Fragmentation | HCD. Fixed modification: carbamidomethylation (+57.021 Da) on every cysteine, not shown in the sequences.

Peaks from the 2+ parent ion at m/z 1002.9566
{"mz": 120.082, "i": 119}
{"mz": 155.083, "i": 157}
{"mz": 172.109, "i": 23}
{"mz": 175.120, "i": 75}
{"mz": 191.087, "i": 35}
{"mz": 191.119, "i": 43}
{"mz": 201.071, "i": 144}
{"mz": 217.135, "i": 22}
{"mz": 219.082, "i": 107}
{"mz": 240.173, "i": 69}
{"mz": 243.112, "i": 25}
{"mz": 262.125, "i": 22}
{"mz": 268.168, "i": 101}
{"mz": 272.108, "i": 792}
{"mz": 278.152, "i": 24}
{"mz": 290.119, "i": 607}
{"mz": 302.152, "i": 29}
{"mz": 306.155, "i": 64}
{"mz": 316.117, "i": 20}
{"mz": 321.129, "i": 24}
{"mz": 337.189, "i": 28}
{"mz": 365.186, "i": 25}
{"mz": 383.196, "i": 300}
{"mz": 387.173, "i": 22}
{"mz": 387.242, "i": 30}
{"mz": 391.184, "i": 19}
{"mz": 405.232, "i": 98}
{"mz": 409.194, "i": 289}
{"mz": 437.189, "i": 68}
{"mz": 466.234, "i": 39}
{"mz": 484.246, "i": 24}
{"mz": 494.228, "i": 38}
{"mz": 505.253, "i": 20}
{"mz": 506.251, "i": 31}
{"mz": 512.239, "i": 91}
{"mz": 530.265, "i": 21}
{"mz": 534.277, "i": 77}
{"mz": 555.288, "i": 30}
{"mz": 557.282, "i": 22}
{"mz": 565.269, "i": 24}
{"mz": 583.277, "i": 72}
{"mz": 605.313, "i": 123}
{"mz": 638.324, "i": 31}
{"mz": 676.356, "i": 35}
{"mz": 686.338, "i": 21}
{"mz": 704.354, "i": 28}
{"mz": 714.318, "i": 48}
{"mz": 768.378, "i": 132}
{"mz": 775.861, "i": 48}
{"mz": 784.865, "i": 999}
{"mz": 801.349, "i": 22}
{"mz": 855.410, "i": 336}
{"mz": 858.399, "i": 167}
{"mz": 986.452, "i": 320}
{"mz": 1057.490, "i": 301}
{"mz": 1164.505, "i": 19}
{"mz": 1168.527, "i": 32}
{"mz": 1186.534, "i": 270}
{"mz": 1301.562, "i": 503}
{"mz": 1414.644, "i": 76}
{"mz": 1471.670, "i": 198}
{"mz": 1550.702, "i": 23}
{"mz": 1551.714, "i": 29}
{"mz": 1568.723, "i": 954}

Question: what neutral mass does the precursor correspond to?
Subtract 1.00728 from the m/z and multiply the result by 2: 2003.899 Da.

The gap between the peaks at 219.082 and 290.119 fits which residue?
Observed difference: 71.037. Matching residue: alanine (A). Residue mass: 71.037.

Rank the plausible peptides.
MSAFPGIDEAMSYAEVMR [99%]

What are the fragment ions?
120.08 imm F, 155.08 int. PG, 175.12 y_1, 191.09 a_2, 201.07 b_2-H2O, 219.08 b_2, 262.13 a_3, 268.17 int. PGI, 272.11 b_3-H2O, 290.12 b_3, 302.15 int. FPG, 316.12 int. DEA, 383.20 int. PGID, 405.23 y_3, 409.19 a_4, 437.19 b_4, 512.24 int. PGIDE, 534.28 y_4, 583.28 int. PGIDEA, 605.31 y_5, 676.36 a_7, 686.34 b_7-H2O, 704.35 b_7, 768.38 y_6, 775.86 y_14-H2O²⁺, 784.87 y_14²⁺, 855.41 y_7, 858.40 y_15²⁺, 986.45 y_8, 1057.49 y_9, 1168.53 y_10-H2O, 1186.53 y_10, 1301.56 y_11, 1414.64 y_12, 1471.67 y_13, 1550.70 y_14-H2O, 1551.71 y_14-H2O iso1, 1568.72 y_14